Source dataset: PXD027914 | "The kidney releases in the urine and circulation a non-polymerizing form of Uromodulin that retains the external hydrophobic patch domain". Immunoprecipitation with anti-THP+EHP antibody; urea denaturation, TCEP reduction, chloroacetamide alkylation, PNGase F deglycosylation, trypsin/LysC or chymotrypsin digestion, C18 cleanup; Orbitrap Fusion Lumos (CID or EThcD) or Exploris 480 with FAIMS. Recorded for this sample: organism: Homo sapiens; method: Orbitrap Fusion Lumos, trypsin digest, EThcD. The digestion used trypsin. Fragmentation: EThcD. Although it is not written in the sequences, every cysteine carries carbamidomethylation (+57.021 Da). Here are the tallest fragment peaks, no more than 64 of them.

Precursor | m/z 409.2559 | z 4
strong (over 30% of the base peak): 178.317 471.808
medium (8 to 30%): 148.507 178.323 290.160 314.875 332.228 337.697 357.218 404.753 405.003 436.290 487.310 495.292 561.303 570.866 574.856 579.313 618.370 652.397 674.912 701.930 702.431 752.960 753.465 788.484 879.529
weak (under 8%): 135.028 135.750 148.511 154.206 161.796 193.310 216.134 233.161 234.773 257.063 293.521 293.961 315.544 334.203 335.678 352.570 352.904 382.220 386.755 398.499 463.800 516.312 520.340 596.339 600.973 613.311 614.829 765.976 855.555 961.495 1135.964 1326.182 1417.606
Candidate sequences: {"SKVYTIAVLVGSLRK": 0.99}
Explained intensity: 63%; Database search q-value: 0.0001; Measured neutral mass: 1632.994 Da
Peak annotations: y7^2+ = 386.76, y8^2+ = 436.29, y9^2+ = 471.81, y9^3+ = 314.88, y10^3+ = 352.57, z4 = 487.31, z8 = 855.56, z9^2+ = 463.80, z10^2+ = 520.34, z11^2+ = 570.87, z12^2+ = 652.40, z13^2+ = 701.93, z14^2+ = 765.98, b2 = 216.13, b5 = 579.31, b5^2+ = 290.16, b7^2+ = 382.22, c2 = 233.16, c3 = 332.23, c4 = 495.29, c5 = 596.34, c8 = 879.53, c11^2+ = 574.86, c12^2+ = 618.37, c13^2+ = 674.91, c14^2+ = 752.96, b5-H2O = 561.30, b6-H2O^2+ = 337.70, p-H2O^4+ = 404.75, y10^3+ isotope = 352.90, p-H2O^4+ isotope = 405.00, z13^2+ isotope = 702.43, c14^2+ isotope = 753.47